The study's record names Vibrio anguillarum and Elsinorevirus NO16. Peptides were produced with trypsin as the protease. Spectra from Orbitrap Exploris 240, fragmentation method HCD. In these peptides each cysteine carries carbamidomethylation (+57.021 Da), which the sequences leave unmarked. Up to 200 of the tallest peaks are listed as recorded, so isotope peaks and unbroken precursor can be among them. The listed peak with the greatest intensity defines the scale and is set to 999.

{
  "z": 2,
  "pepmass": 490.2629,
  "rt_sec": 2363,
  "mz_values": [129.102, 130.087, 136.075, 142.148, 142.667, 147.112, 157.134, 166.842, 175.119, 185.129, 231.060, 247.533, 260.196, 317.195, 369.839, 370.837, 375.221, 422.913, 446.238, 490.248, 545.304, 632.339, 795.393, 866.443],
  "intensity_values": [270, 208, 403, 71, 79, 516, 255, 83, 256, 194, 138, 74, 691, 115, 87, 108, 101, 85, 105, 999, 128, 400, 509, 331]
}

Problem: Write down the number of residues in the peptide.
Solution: 9 residues.

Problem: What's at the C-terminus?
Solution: Arginine (R).

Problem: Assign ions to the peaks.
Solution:
* 175.119 = y1 +R
* 317.195 = y3 +AA
* 446.238 = y4 +E
* 545.304 = y5 +V
* 632.339 = y6 +S
* 795.393 = y7 +Y
* 866.443 = y8 +A
* 185.129 = b2 +IA
* 157.134 = a2
* 136.075 = imm Y

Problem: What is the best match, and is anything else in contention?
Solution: IAYSVEAAR
ID confidence: confident
Other contenders: nothing close

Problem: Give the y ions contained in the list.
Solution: y1, y3, y4, y5, y6, y7 and y8.

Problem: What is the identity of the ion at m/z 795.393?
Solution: That's y7 at m/z 795.393, in other words the last 7 residues (YSVEAAR), charge 1+.

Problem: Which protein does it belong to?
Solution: DNA-directed RNA polymerase subunit alpha (rpoA, A0A191W6H6, Vibrio anguillarum), residues 184 to 192.